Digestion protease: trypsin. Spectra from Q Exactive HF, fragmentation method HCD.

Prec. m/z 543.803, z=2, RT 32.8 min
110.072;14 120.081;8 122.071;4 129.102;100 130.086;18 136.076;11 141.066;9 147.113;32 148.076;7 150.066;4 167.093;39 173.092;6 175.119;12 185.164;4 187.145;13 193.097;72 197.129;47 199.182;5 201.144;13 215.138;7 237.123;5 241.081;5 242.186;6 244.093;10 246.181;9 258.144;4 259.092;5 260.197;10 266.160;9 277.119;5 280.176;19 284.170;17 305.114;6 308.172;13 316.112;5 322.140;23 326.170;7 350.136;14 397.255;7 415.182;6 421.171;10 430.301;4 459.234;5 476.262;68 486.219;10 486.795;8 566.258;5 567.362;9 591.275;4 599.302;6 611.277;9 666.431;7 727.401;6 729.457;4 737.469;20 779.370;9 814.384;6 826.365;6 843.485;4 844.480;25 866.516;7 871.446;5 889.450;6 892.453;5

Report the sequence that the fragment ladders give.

The precursor appears at m/z 543.803 with charge 2+; its neutral mass is 1085.591 Da.

y series (read from the C-terminus; start 19.018, water plus a proton):
y1 147.113: +128.095 = K
y2 284.170: +137.057 = H
y3 397.255: +113.085 = L/I
y5 567.362: +170.107 = a gap, perhaps A + V, or G + L/I
y6 666.431: +99.069 = V
y7 737.469: +71.038 = A
y8 866.516: +129.047 = E
End of the y ladder to MH+: 220.08 = Y with the terminal +57.02

b ladder, read from the N-terminal end, beginning with a proton (1.007):
b2 350.136: +349.129 = a gap, perhaps W + Y
b3 421.171: +71.035 = A
b5 591.275: +170.104 = a gap, perhaps A + V, or G + L/I

Given the precursor mass, the b ion at 591.275 and the y ion at 567.362 break bonds that are 71.03 apart: A
Given the precursor mass, the b ion at 591.275 and the y ion at 397.255 break bonds that are 99.08 apart: V

The match is the peptide (cam)-YEAVAVIHK. Its calculated mass is 1085.587 Da. These steps cannot tell L from I.

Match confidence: 0.85
Peaks accounted for:
- imm. H, 110.072
- y(1)-H2O, 129.102
- y(1)-NH3, 130.086
- imm. Y, 136.076
- y(1), 147.113
- a(1), 193.097
- y(2)-H2O, 266.160
- y(2), 284.170
- a(2), 322.140
- b(2), 350.136
- y(3), 397.255
- b(3), 421.171
- y(5), 567.362
- b(5), 591.275
- y(6), 666.431
- y(7), 737.469
- y(8), 866.516